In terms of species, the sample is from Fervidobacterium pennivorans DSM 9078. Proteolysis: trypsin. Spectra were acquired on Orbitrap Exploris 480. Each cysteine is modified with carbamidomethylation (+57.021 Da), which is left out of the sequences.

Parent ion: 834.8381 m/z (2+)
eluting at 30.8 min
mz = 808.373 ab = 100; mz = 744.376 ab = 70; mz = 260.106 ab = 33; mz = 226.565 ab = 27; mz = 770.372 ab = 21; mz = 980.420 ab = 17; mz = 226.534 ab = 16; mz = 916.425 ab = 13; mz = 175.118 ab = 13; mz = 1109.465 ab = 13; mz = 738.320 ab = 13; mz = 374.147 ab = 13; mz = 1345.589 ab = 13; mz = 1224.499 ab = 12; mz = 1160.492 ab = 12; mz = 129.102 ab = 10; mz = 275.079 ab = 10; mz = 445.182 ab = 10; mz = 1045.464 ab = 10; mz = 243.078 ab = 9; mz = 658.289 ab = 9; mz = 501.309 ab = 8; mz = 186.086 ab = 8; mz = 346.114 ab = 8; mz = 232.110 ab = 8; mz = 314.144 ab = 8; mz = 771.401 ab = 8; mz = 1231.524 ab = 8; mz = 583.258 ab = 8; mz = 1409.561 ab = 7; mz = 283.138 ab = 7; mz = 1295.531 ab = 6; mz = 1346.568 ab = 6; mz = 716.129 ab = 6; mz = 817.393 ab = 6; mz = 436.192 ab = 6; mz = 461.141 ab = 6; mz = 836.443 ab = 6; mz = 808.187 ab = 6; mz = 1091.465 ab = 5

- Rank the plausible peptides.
  VCNADEGDPGAFM[Oxidation]NR
Reliability: very high
Lower-ranked matches: none in contention

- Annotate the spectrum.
    808.373 y7
  744.376 y7-CH4SO
  260.106 b2
  980.420 y9
  916.425 y9-CH4SO
  175.118 y1
  1109.465 y10
  374.147 b3
  1224.499 y11
  1160.492 y11-CH4SO
  275.079 int. CN
  445.182 b4
  1045.464 y10-CH4SO
  186.086 int. NA
  346.114 int. CNA
  232.110 a2
  1231.524 y12-CH4SO
  583.258 y4
  1409.561 y13
  1295.531 y12
  436.192 y3
  461.141 int. CNAD
  1091.465 y10-H2O

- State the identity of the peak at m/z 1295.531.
  Assignment for m/z 1295.531: y12, i.e. the last 12 residues (ADEGDPGAFMNR), charge 1+.

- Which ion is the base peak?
  The ion at m/z 808.373 is y7, corresponding to the last 7 residues (PGAFMNR), charge 1+.